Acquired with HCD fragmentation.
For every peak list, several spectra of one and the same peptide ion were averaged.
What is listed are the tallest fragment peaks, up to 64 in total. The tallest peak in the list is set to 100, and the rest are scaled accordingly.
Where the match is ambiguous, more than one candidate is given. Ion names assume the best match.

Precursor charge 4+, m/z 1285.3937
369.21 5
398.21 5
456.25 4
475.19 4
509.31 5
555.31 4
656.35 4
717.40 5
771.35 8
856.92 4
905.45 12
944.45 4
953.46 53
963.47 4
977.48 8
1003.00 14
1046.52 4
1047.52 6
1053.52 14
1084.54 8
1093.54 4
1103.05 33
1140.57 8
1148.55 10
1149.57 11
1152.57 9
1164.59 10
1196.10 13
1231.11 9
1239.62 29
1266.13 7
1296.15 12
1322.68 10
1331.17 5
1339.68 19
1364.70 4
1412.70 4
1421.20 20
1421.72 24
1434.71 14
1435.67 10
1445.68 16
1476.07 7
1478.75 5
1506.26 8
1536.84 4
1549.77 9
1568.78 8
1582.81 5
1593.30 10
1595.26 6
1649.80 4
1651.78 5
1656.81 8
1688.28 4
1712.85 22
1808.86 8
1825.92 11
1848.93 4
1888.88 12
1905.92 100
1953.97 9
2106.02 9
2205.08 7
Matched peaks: [(398.21, "y3"), (771.35, "y6"), (1047.52, "y8"), (1148.55, "y9"), (1434.71, "y12"), (1808.86, "y16"), (1905.92, "y17"), (953.46, "y17²⁺"), (1003.00, "y18²⁺"), (2106.02, "y19"), (1053.52, "y19²⁺"), (2205.08, "y20"), (1103.05, "y20²⁺"), (1152.57, "y21²⁺"), (1196.10, "y22²⁺"), (1239.62, "y23²⁺"), (1296.15, "y24²⁺"), (1339.68, "y25²⁺"), (1421.20, "y26²⁺"), (1506.26, "y28²⁺"), (1549.77, "y29²⁺"), (1593.30, "y30²⁺"), (475.19, "b4"), (1445.68, "b14"), (1712.85, "b17"), (856.92, "b17²⁺"), (1825.92, "b18"), (1953.97, "b19"), (977.48, "b19²⁺"), (1149.57, "b23²⁺"), (1231.11, "b24²⁺"), (1331.17, "b26²⁺"), (1888.88, "y17-NH3"), (944.45, "y17-H2O²⁺"), (1412.70, "y26-NH3²⁺"), (1084.54, "b22-NH3²⁺"), (1140.57, "b23-H2O²⁺"), (1266.13, "b25-NH3²⁺"), (1322.68, "b26-NH3²⁺"), (1656.81, "b33-H2O²⁺"), (509.31, "int PAVLQ"), (1421.72, "y26²⁺ iso1")]
Best hit: SWNSGALTSGVHTFPAVLQSSGLYSLSSVVTVPSSSLGTQTYIC[+57.0215]NVNHK
ID confidence: probable, 90%
Alternatives: n/a
Theoretical neutral mass: 5137.5455 Da; Cleavages seen: 23 of 48; Residues whose order the peaks leave open: S1-S4, G5-F14, P15-V17, G22-L23, S34-L37, G38-Q40, Y42-I43, C44-V46, N47-K49